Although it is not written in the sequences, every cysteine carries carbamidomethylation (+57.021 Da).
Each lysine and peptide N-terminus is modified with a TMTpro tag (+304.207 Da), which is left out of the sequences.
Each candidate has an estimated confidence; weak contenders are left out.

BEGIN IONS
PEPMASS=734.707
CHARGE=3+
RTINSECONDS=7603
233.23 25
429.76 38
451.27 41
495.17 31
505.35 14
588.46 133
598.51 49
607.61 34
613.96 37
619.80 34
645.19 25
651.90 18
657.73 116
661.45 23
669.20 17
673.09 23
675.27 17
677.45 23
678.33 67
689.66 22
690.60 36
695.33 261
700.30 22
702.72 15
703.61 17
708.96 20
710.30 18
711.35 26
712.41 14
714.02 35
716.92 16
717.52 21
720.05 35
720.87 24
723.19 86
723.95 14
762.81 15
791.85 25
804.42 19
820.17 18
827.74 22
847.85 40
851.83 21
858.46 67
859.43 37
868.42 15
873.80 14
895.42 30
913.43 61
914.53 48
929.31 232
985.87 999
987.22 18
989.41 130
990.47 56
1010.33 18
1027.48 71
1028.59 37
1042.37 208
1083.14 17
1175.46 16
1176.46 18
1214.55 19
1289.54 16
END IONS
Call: NYEFMWNPHLGYILT
Conf.: firm
Modified residues: only the fixed ones; Chemical formula: C99[13C]7H149N21[15N]2O26S; Backbone bonds with an ion: 8 of 14; Source protein: Creatine kinase B-type (Ckb, Q04447); Location: 268-282; Order not shown by the fragments: N1-E3, P8-Y12
Fragment annotation:
| m/z | ion |
|---|---|
| 233.23 | y2 |
| 588.46 | b6^2 |
| 607.61 | y10^2 |
| 645.19 | b7^2 |
| 661.45 | y6-H2O |
| 673.09 | y11^2 |
| 711.35 | b3 |
| 712.41 | b3 iso1 |
| 858.46 | b4 |
| 859.43 | b4 iso1 |
| 895.42 | y8-H2O |
| 913.43 | y8 |
| 929.31 | b12^2 |
| 985.87 | b13^2 |
| 989.41 | b5 |
| 990.47 | b5 iso1 |
| 1027.48 | y9 |
| 1028.59 | y9 iso1 |
| 1042.37 | b14^2 |
| 1289.54 | b7 |

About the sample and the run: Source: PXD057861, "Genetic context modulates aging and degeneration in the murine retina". The sample material stems from Mus musculus. Sample details: material: retina; mixed conditions: nine mouse strains at 4, 12 and 18 months, both sexes, plus pooled carrier channel. Digestion was done with trypsin. Instrument used: Orbitrap Eclipse. Fragmentation used: CID. Expect fragment mass errors of up to 0.5 m/z.